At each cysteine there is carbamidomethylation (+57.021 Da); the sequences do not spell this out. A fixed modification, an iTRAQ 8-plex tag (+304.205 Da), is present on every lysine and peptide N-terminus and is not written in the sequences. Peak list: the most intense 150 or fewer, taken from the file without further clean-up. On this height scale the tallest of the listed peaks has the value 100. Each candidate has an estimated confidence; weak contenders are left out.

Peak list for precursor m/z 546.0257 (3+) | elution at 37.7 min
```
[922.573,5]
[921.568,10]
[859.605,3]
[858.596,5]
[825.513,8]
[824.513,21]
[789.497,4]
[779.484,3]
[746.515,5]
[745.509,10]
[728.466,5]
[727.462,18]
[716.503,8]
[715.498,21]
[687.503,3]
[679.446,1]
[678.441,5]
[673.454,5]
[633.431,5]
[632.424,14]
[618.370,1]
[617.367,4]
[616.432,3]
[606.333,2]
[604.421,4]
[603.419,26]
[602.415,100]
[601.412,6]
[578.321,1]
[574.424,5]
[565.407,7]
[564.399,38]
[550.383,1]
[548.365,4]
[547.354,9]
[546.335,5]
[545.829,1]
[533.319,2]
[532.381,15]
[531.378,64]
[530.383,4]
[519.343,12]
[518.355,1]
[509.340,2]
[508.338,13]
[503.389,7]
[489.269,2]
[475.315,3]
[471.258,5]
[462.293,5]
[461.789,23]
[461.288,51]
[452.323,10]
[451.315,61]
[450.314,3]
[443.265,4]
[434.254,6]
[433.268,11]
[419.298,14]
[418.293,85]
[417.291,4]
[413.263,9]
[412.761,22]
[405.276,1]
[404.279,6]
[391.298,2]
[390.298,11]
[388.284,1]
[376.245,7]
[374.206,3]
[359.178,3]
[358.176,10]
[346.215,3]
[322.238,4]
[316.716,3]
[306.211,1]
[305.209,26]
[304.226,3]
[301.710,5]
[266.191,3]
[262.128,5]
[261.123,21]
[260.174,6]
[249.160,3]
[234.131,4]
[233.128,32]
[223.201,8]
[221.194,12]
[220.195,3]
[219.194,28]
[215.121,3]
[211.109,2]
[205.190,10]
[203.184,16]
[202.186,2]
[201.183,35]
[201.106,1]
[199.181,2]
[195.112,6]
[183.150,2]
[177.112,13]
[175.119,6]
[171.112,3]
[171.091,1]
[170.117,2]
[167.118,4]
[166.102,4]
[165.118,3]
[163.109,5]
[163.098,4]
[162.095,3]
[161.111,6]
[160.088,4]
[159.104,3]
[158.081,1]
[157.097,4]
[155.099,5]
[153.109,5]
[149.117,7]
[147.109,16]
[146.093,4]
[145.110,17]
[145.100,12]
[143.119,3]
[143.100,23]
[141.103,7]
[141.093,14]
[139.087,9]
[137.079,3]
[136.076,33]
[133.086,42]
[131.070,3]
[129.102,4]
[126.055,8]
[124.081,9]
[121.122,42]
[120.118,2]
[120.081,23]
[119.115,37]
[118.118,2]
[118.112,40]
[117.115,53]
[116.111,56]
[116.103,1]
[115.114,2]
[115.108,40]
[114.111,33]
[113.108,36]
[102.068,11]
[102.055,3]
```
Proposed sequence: LIAIPPYLK
Confidence: very high
Chemical formula: C66[13C]14H134N16[15N]2O17 | Theoretical neutral mass: 1635.0585 Da | Precursor mass error: -2.0 ppm | Intensity explained: 64% | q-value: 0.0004 | Protein match: Uncharacterized protein (MAE_47320, B0JUV6) | Protein positions: 12-20
Peak identities: 602.415 (b3) | 418.293 (b1) | 531.378 (b2) | 451.315 (y1) | 116.111 (tag reporter) | 117.115 (tag reporter) | 461.288 (y5++) | 121.122 (tag reporter) | 118.112 (tag reporter) | 115.108 (tag reporter) | 564.399 (y2) | 119.115 (tag reporter) | 113.108 (tag reporter) | 136.076 (Imm-Y) | 114.111 (tag reporter) | 233.128 (internal-PY-CO) | 305.209 (cleaved tag) | 603.419 (b3 isotope) | 461.789 (y5++ isotope) | 412.761 (y4++) | 261.123 (internal-PY) | 824.513 (y4) | 715.498 (b4) | 727.462 (y3) | 532.381 (b2 isotope) | 419.298 (b1 isotope) | 390.298 (a1) | 358.176 (internal-PPY) | 452.323 (y1 isotope) | 921.568 (y5) | 413.263 (y4++ isotope) | 825.513 (y4 isotope) | 716.503 (b4 isotope) | 565.407 (y2 isotope) | 195.112 (internal-PP) | 462.293 (y5++ 2nd isotope) | 574.424 (a3) | 728.466 (y3 isotope) | 471.258 (internal-IPPY) | 262.128 (internal-PY isotope) | 922.573 (y5 isotope) | 604.421 (b3 2nd isotope) | 167.118 (internal-PP-CO) | 234.131 (internal-PY-CO isotope) | 687.503 (a4) | 137.079 (Imm-Y isotope) | 374.206 (internal-PYL) | 359.178 (internal-PPY isotope) | 120.118 (tag reporter) | 391.298 (a1 isotope) | 118.118 (tag reporter) | 115.114 (tag reporter) | 116.103 (tag reporter) | 306.211 (cleaved tag isotope)

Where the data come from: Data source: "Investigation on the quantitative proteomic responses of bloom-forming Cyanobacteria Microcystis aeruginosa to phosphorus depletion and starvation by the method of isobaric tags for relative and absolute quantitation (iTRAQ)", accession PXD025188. The sample was obtained from Microcystis aeruginosa. The digesting enzyme was trypsin. Fragmentation was carried out by HCD, with Q Exactive HF as the instrument.